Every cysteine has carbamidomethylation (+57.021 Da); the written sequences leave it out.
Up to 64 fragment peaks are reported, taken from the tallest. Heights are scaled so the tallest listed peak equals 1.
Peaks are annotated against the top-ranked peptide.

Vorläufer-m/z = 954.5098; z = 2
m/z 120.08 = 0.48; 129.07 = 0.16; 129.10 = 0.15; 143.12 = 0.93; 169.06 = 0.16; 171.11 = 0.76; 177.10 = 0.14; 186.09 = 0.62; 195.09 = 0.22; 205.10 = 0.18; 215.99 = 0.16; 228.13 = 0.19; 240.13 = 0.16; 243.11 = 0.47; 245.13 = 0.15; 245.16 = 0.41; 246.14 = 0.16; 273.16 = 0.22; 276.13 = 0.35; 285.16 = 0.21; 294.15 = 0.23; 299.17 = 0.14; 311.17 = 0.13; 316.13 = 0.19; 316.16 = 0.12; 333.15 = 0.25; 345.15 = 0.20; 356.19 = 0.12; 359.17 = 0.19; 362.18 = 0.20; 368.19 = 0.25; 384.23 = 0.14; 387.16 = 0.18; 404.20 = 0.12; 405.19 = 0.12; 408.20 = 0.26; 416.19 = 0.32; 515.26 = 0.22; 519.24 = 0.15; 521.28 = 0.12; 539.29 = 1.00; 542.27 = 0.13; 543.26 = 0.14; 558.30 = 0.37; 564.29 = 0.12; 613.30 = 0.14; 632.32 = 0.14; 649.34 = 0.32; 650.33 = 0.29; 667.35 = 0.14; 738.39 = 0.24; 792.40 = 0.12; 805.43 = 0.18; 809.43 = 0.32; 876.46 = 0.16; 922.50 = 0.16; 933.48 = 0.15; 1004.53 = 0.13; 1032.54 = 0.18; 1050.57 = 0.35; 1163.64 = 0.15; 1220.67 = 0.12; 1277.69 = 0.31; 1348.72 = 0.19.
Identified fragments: 246.14 y(2) +NI; 539.29 y(5) +HGV; 667.35 y(6) +Q; 738.39 y(7) +A; 809.43 y(8) +A; 922.50 y(9) +L; 1050.57 y(11) +GA; 1220.67 y(13) +GL; 1277.69 y(14) +G; 1348.72 y(15) +A; 171.11 b(2) +AV; 228.13 b(3) +G; 356.19 b(4) +Q; 384.23 y(4)-H2O; 792.40 y(8)-NH3; 542.27 b(6)-H2O; 613.30 b(7)-H2O; 143.12 a(2); 129.07 int AG; 177.10 int GF-CO; 186.09 int GQ; 195.09 int HG; 205.10 int GF; 243.11 int GQG; 276.13 int GFA; 285.16 int VGQ; 294.15 int HGV; 299.17 int AGGL; 333.15 int QGF; 408.20 int AAQH; 120.08 F immonium
Candidates, best first:
1) AVGQGFAGGLGALAAQHGVNI, probability 99%
Modified residues: none; Chemical formula: C84H134N26O25; Monoisotopic mass: 1907.0013 Da; Mass error: +1.9 ppm; Intensity explained: 60%; Backbone bonds with an ion: 13 of 20

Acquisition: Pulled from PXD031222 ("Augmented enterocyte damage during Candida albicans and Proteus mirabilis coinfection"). The study's record names Candida albicans and Proteus mirabilis HI4320. Recorded for this sample: strain: HI4320; medium: KBM cell culture medium; treatment: none (unconditioned medium); time: 5 h. Digestion: trypsin. Instrument used: Q Exactive HF.